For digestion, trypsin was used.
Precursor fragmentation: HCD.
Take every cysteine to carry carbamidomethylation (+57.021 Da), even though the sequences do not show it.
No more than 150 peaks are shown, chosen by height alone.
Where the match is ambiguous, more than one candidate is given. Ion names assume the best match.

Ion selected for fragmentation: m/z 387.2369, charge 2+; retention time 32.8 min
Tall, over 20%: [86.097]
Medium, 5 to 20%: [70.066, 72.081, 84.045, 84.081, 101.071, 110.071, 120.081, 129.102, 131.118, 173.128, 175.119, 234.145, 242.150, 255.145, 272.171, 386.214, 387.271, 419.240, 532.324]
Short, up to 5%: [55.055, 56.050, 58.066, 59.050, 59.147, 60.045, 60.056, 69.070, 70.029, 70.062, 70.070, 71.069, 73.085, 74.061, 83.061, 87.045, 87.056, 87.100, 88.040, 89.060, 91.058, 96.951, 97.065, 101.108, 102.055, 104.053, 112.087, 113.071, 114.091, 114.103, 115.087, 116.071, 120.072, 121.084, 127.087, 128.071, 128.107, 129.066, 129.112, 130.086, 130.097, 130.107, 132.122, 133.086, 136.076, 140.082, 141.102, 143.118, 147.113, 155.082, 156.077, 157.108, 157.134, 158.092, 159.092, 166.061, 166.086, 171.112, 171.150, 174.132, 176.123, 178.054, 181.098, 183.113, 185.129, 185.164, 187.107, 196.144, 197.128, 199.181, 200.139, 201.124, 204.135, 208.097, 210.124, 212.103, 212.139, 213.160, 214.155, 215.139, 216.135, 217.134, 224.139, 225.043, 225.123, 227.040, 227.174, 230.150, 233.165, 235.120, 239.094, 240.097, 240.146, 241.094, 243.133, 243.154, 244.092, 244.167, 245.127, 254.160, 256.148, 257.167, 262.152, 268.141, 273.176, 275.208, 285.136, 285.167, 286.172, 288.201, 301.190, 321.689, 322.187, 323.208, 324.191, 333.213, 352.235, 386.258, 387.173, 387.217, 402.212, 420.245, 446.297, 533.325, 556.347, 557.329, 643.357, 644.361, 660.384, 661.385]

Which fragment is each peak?
175.12 is y1 +R, 288.20 is y2 +L, 419.24 is y3 +M, 532.32 is y4 +L, 660.38 is y6 +GA, 171.11 is b2 +IG, 242.15 is b3 +A, 157.11 is y1-H2O, 158.09 is y1-NH3, 402.21 is y3-NH3, 643.36 is y6-NH3, 224.14 is b3-H2O, 143.12 is a2, 214.16 is a3, 101.07 is GA-CO internal, 129.07 is GA internal, 157.13 is AL-CO internal, 185.13 is AL internal, 86.10 is imm L/I, 104.05 is imm M, 112.09 is imm R-NH3, 129.11 is imm R, 87.10 is imm L/I 13C, 176.12 is y1 13C, 243.15 is b3 13C, 420.25 is y3 13C, 533.33 is y4 13C, 644.36 is y6-NH3 13C, 661.39 is y6 13C

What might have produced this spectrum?
IGALMLR - 85%; else another sequence or form - 15%

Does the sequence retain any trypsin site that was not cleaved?
No, none.

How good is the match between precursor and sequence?
Since the calculated m/z is 387.2387, the error works out to -4.8 ppm.

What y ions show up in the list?
y1, y2, y3, y4 and y6.

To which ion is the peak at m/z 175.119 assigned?
For m/z 175.119, the assignment is y1: the last residue (R), charge 1+.